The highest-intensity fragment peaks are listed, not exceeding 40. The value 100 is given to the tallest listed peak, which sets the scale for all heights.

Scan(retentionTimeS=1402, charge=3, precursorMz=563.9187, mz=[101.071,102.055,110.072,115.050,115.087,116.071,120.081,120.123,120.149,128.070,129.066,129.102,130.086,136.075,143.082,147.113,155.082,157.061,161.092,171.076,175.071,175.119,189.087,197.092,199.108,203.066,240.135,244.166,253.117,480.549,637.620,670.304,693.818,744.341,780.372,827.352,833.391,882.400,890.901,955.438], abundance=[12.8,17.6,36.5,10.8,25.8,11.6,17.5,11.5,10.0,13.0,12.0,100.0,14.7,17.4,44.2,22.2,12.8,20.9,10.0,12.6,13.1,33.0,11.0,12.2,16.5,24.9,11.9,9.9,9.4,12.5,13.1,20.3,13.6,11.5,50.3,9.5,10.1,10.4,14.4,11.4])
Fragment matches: y1 at 147.113 | y3^2 at 161.092 | y8 at 780.372 | y13^2 at 693.818 | y14^2 at 744.341 | b2 at 203.066 | y1-H2O at 129.102 | y1-NH3 at 130.086 | a2 at 175.071 | imm E at 102.055 | imm F at 120.081
Potential peptides:
  SDTSFDEKPSTSSSSK 90%
Elemental formula: C68H108N18O32; Theoretical neutral mass: 1688.7377 Da; Precursor mass error: -2.0 ppm; Explained intensity: 39%; Bonds covered: 5 of 15; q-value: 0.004; From protein: DNA repair protein complementing XP-C cells homolog (Xpc, Q24595); Location: 623-638; Species: Drosophila melanogaster

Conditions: Species of origin: Drosophila melanogaster. The proteins had been digested by trypsin. Fragmentation by HCD; spectra measured on Q Exactive.